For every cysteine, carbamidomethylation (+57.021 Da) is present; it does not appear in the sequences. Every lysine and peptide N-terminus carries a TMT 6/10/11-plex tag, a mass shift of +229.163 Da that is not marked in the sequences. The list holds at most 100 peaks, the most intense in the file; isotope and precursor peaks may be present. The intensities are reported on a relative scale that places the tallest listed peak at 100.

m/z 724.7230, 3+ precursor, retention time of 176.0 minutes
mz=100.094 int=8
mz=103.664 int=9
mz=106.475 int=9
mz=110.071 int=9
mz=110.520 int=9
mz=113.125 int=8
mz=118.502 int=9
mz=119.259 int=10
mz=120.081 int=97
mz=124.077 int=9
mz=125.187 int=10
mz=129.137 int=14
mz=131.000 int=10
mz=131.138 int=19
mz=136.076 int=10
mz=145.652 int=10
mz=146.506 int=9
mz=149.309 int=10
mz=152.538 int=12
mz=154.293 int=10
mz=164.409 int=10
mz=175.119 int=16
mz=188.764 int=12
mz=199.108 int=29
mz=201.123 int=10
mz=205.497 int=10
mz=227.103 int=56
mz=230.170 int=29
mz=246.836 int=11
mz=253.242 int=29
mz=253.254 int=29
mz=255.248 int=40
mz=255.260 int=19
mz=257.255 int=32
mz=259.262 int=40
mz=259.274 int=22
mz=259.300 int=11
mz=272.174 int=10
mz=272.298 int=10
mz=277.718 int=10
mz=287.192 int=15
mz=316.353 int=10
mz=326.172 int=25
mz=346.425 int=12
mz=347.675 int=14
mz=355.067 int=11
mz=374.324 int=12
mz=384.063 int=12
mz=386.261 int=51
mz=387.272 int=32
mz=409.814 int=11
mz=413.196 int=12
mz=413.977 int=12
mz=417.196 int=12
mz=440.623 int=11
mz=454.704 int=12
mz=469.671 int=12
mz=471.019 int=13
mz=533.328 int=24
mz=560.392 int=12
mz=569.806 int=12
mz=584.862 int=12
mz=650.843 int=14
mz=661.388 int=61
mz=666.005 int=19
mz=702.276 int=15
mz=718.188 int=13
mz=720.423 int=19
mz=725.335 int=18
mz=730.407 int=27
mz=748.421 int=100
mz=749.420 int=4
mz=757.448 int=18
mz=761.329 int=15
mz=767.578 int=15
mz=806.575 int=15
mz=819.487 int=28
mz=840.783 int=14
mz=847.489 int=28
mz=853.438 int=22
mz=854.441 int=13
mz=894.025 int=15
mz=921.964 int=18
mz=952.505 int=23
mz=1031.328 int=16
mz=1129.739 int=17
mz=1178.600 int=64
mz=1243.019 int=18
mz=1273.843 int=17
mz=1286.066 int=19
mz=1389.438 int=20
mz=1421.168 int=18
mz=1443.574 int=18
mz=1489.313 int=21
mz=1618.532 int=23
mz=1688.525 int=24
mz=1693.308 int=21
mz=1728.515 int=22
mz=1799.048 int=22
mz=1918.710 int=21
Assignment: GVFQSVFPEVYTSDLVR (99%)
Monoisotopic mass: 2171.1466 Da
Precursor error: +0.3 ppm
Intensity explained: 36%
Bonds covered: 11 of 16
Protein match: Tyrosine--tRNA ligase (MGAL_10B068451, A0A8B6HLS6)
Location: 110-126
Protein's organism: Mytilus galloprovincialis
Stretches of unproven order: P8-E9, Y11-D14, L15-V16
Ion assignments:
175.12	y1
387.27	y3
853.44	y7
952.51	y8
1178.60	y10
287.19	b1
386.26	b2
533.33	b3
661.39	b4
748.42	b5
847.49	b6
730.41	b5-H2O
720.42	a5
326.17	internal PEV
417.20	internal TSDL
120.08	imm F
136.08	imm Y
230.17	whole tag
129.14	tag reporter
131.14	tag reporter
749.42	b5 isotope
854.44	y7 isotope

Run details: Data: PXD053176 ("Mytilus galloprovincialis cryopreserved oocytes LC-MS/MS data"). Sampled organism(s): Mytilus galloprovincialis. Conditions of this sample: material: oocytes; multiplexed conditions: seawater control, DMSO 1.5 M, ethylene glycol 1.5 M, each cryoprotectant with flash freezing or monitored slow freezing; fraction: 6. Digestion enzyme: trypsin. Measurements were performed with LTQ Orbitrap Elite as the instrument.